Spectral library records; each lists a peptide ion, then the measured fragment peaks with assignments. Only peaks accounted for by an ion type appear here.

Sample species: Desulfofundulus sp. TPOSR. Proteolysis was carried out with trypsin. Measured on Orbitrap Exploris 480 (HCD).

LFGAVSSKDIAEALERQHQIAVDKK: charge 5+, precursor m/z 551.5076
101.071/1818 "Imm-Q"
102.055/825 "Imm-E"
120.081/10000 "Imm-F"
129.103/4048 "y1-H2O+"
147.114/1558 "y1+"
233.166/5288 "a2+"
261.161/1129 "b2+"
275.209/3188 "y2+"
276.134/1573 "internal FGA"
560.341/1281 "y5+"
645.341/1065 "b13++"
673.432/1044 "y6+"
676.372/790 "y11++"
756.082/2104 "y20+++"
756.413/3435 "y20+++ isotope"
768.440/1234 "y13++"
789.104/1230 "y21+++"
831.800/916 "y23+++"
868.480/1095 "y15++"
982.532/677 "y17++"
Confidence in the match: 99%

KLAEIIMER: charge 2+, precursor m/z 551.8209
101.108/666 "a1+"
175.120/934 "y1+"
185.129/134 "internal LA"
214.192/211 "a2+"
224.177/444 "b2-H2O+"
225.160/310 "b2-NH3+"
242.187/692 "b2+"
287.137/135 "y2-NH3+"
295.212/178 "b3-H2O+"
296.197/161 "b3-NH3+"
304.163/156 "y2+"
313.224/331 "b3+"
314.173/326 "internal LAE"
414.275/107 "a4+"
418.177/252 "y3-NH3+"
424.257/106 "b4-H2O+"
427.259/309 "internal LAEI"
435.204/562 "y3+"
442.267/174 "b4+"
527.357/214 "a5+"
542.814/272 "precursor-H2O++"
543.308/1066 "precursor-NH3++"
548.287/1582 "y4+"
555.348/272 "b5+"
661.373/2118 "y5+"
668.436/107 "b6+"
790.415/2318 "y6+"
861.453/10000 "y7+"
974.538/5396 "y8+"
Confidence in the match: 99%